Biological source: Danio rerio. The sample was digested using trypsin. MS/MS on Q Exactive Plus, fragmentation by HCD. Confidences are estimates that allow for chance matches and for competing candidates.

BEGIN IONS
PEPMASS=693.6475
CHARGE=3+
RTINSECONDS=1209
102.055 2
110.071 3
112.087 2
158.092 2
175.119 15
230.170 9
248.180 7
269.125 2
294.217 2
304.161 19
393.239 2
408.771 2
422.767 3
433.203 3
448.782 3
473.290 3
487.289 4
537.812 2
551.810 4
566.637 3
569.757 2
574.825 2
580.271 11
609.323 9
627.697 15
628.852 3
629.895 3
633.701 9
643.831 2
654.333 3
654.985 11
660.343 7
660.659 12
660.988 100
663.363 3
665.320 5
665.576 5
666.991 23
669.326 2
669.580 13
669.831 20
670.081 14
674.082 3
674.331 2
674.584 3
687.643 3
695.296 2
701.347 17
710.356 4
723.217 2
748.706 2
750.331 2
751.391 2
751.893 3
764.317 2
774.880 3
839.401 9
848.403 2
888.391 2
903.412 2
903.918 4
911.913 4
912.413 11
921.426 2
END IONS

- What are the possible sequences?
  [+229.1629]-K[+229.1629]QEEEDS[+79.9663]DFEER [99%]

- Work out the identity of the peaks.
    175.12 y1
  304.16 y2
  433.20 y3
  580.27 y4
  695.30 y5
  294.22 b1++
  422.77 b3++
  487.29 b4++
  551.81 b5++
  609.32 b6++
  750.33 b8++
  888.39 b10++
  158.09 y1-NH3
  764.32 y6-H3PO4
  643.83 b7-H3PO4++
  701.35 b8-H3PO4++
  774.88 b9-H3PO4++
  839.40 b10-H3PO4++
  903.92 b11-H3PO4++
  660.99 parent-H3PO4+++
  687.64 parent-H2O+++
  102.06 Imm-E
  112.09 Imm-R-NH3
  230.17 tag ion